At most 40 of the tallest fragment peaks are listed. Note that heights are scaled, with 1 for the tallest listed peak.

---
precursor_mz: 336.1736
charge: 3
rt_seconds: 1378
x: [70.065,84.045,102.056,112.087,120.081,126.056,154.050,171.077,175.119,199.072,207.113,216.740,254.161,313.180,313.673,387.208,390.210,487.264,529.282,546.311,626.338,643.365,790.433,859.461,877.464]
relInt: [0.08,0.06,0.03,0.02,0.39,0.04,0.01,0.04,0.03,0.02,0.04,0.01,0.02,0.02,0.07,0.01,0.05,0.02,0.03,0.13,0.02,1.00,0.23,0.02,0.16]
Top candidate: ESFPRGGTR (99%)
PTMs: none; Elemental formula: C42H67N15O14; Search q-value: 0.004; Protein: Protein RRP5 homolog (PDCD11, Q14690); Location: 6-14; Observed mass: 1005.499 Da; Residues whose order the peaks leave open: G6-T8
Fragment matches: immonium P = 70.065 | immonium E-H2O = 84.045 | a(1) = 102.056 | immonium R-NH3 = 112.087 | immonium F = 120.081 | y(1) = 175.119 | b(2)-H2O = 199.072 | PR internal = 254.161 | y(6)-H2O^2 = 313.180 | y(6)-NH3^2 = 313.673 | y(7)-NH3^2 = 387.208 | y(4) = 390.210 | y(5)-NH3 = 529.282 | y(5) = 546.311 | y(6)-NH3 = 626.338 | y(6) = 643.365 | y(7) = 790.433 | y(8)-H2O = 859.461 | y(8) = 877.464

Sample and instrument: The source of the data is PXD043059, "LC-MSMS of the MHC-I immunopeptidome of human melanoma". Sample: Homo sapiens. Recorded for this sample: extract: MHC class I immunoprecipitated peptides. Protease digestion: not performed. Tandem mass spectra were obtained on orbitrap.